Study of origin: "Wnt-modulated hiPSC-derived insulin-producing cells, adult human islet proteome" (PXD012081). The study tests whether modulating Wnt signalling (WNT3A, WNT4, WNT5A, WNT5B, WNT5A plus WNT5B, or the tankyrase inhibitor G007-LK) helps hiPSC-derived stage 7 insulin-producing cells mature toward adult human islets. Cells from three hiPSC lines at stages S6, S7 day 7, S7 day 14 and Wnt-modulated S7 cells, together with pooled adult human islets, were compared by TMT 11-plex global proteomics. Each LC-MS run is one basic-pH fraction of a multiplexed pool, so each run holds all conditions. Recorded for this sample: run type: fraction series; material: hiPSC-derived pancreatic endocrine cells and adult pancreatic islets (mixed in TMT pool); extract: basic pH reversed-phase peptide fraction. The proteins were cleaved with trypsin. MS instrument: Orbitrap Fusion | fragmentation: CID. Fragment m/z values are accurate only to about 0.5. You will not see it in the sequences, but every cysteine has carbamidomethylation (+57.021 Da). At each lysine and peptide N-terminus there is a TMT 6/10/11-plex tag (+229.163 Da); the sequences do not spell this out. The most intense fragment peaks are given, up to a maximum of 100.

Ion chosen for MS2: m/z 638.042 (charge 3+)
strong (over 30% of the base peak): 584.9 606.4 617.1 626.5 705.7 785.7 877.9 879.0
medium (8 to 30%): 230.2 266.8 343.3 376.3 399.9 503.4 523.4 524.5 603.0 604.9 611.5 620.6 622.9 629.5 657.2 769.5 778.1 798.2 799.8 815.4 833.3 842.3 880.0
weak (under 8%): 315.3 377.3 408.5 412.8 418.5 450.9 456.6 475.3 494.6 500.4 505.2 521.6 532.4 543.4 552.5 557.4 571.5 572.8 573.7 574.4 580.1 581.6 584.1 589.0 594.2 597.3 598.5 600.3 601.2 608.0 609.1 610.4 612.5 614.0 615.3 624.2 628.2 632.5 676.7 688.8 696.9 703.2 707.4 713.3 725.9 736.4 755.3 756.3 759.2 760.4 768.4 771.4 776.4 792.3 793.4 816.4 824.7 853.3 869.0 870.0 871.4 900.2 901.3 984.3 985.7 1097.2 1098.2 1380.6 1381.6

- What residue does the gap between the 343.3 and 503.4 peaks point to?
  Difference 160.1, in line with cysteine (C) with carbamidomethylation (residue mass 160.0).

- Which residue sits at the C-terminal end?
  The residue is lysine (K).

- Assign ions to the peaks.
  - 266.8: y2²⁺
- 343.3: b1
- 376.3: y1
- 377.3: y1 isotope
- 475.3: a2
- 503.4: b2
- 532.4: y2
- 600.3: b3
- 629.5: y3-H2O
- 657.2: y10²⁺
- 705.7: y11²⁺
- 785.7: y12²⁺
- 815.4: y5
- 816.4: y5 isotope
- 871.4: b6

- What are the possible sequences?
  ICPPSSLLPADRK (0.99)

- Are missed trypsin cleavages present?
  1 skipped, after R12.

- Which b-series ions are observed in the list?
  b1, b2, b3 and b6.

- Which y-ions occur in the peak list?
  y1, y2, y5, y10, y11 and y12.